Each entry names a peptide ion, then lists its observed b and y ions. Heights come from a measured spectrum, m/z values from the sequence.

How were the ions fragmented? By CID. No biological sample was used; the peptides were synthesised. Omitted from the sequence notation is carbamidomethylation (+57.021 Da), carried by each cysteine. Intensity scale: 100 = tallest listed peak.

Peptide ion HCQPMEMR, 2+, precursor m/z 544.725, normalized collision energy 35
175.119(15%) y1+
262.108(3%) b4++
298.097(18%) b2+
306.159(25%) y2+
332.151(6%) y5++
392.149(4%) b6++
396.181(1%) y6++
426.155(7%) b3+
435.202(9%) y3+
457.669(4%) b7++
476.196(19%) y7++
523.208(100%) b4+
566.242(3%) y4+
654.249(15%) b5+
663.295(40%) y5+
783.291(24%) b6+
791.354(34%) y6+
914.332(8%) b7+
951.385(24%) y7+

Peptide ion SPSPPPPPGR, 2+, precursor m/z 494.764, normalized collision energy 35
175.119(1%) y1+
185.092(6%) b2+
232.140(1%) y2+
262.153(5%) y5++
272.124(2%) b3+
310.679(25%) y6++
329.193(1%) y3+
359.206(100%) y7++
369.177(3%) b4+
402.722(34%) y8++
426.246(3%) y4+
451.248(3%) y9++
466.230(2%) b5+
523.299(13%) y5+
563.282(1%) b6+
620.352(23%) y6+
660.335(1%) b7+
717.404(10%) y7+
757.388(1%) b8+
804.436(6%) y8+
814.409(1%) b9+
901.489(1%) y9+

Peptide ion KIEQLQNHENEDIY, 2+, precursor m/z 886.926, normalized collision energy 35
295.165(1%) y2+
371.229(3%) b3+
410.192(1%) y3+
460.193(1%) y7++
496.270(1%) b8++
499.287(2%) b4+
517.215(1%) y8++
539.235(1%) y4+
560.791(1%) b9++
581.244(2%) y9++
612.372(1%) b5+
617.812(5%) b10++
653.278(1%) y5+
682.334(13%) b11++
739.847(73%) b12++
782.320(24%) y6+
796.389(100%) b13++
822.879(5%) y13++
854.473(13%) b7+
919.379(2%) y7+
991.532(3%) b8+
1033.422(5%) y8+
1120.575(5%) b9+
1161.481(2%) y9+
1234.617(4%) b10+
1274.565(3%) y10+
1363.660(1%) b11+
1402.623(2%) y11+
1478.687(1%) b12+
1531.666(2%) y12+
1644.750(1%) y13+

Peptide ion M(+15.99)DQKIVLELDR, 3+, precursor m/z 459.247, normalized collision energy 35
175.119(11%) y1+
202.119(1%) y3++
260.115(2%) b4++
263.070(5%) b2+
266.640(2%) y4++
290.146(15%) y2+
316.657(5%) b5++
323.182(40%) y5++
366.191(34%) b6++
372.716(9%) y6++
391.128(3%) b3+
403.230(65%) y3+
422.733(62%) b7++
429.258(3%) y7++
487.255(33%) b8++
493.306(5%) y8++
519.223(8%) b4+
532.273(96%) y4+
543.797(7%) b9++
557.335(11%) y9++
601.310(5%) b10++
614.848(6%) y10++
632.307(56%) b5+
645.357(100%) y5+
731.376(49%) b6+
744.425(7%) y6+
844.460(7%) b7+
857.509(1%) y7+
973.502(2%) b8+
985.604(1%) y8+

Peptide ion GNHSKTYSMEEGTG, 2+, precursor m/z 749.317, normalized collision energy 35
234.108(1%) y3+
309.131(3%) b3+
363.151(7%) y4+
396.163(7%) b4+
438.204(6%) b8++
492.194(7%) y5+
524.258(7%) b5+
568.245(10%) b10++
595.256(5%) y11++
623.234(24%) y6+
625.305(12%) b6+
632.767(63%) b11++
661.278(55%) b12++
663.785(40%) y12++
710.266(14%) y7+
711.801(100%) b13++
788.369(18%) b7+
873.329(8%) y8+
875.401(11%) b8+
974.377(9%) y9+
1006.441(21%) b9+
1102.472(10%) y10+
1135.484(24%) b10+
1189.504(15%) y11+
1264.526(9%) b11+
1321.548(2%) b12+
1326.563(2%) y12+

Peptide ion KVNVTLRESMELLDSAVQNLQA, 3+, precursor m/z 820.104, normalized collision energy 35
328.211(1%) b6++
331.198(3%) y3+
342.214(2%) b3+
406.261(1%) b7++
441.282(2%) b4+
445.241(3%) y4+
514.298(2%) b9++
542.330(2%) b5+
573.299(8%) y5+
579.819(6%) b10++
644.340(9%) b11++
655.414(5%) b6+
672.367(9%) y6+
700.882(20%) b12++
743.405(9%) y7+
757.424(38%) b13++
811.515(15%) b7+
814.937(1%) b14++
830.437(3%) y8+
858.453(11%) b15++
893.972(23%) b16++
902.449(5%) y16++
940.557(3%) b8+
943.506(59%) b17++
945.464(8%) y9+
1007.536(40%) b18++
1009.515(5%) y18++
1027.589(2%) b9+
1058.548(3%) y10+
1064.557(39%) b19++
1116.070(2%) y20++
1121.099(100%) b20++
1158.630(1%) b10+
1165.605(3%) y21++
1171.632(2%) y11+
1287.673(3%) b11+
1300.674(1%) y12+
1400.757(1%) b12+
1431.715(1%) y13+
1518.747(1%) y14+
1628.868(1%) b14+
1647.789(1%) y15+

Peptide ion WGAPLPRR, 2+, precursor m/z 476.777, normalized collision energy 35
175.119(32%) y1+
244.108(63%) b2+
271.182(5%) y4++
315.145(49%) b3+
319.708(100%) y5++
331.220(3%) y2+
355.227(44%) y6++
383.738(28%) y7++
412.198(7%) b4+
428.273(68%) y3+
525.282(33%) b5+
541.357(6%) y4+
622.335(20%) b6+
638.410(53%) y5+
709.447(11%) y6+
766.468(16%) y7+
778.436(41%) b7+

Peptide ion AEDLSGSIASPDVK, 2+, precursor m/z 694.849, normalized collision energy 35
201.087(2%) b2+
246.181(11%) y2+
316.114(17%) b3+
361.208(2%) y3+
365.211(1%) y7++
429.198(11%) b4+
458.261(86%) y4+
516.230(16%) b5+
537.295(2%) y11++
545.293(100%) y5+
573.251(8%) b6+
594.809(5%) y12++
616.330(92%) y6+
659.330(1%) y13++
660.284(13%) b7+
729.414(24%) y7+
773.368(29%) b8+
816.446(17%) y8+
844.405(46%) b9+
873.468(53%) y9+
931.437(42%) b10+
960.500(55%) y10+
1028.490(1%) b11+
1073.584(6%) y11+
1143.516(8%) b12+
1188.611(11%) y12+
1242.585(12%) b13+

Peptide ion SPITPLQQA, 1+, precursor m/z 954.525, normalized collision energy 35
346.172(3%) y3+
399.224(4%) b4+
459.256(1%) y4+
496.277(1%) b5+
556.309(100%) y5+
609.361(8%) b6+
657.357(40%) y6+
737.419(30%) b7+
770.441(1%) y7+
865.478(39%) b8+
867.493(2%) y8+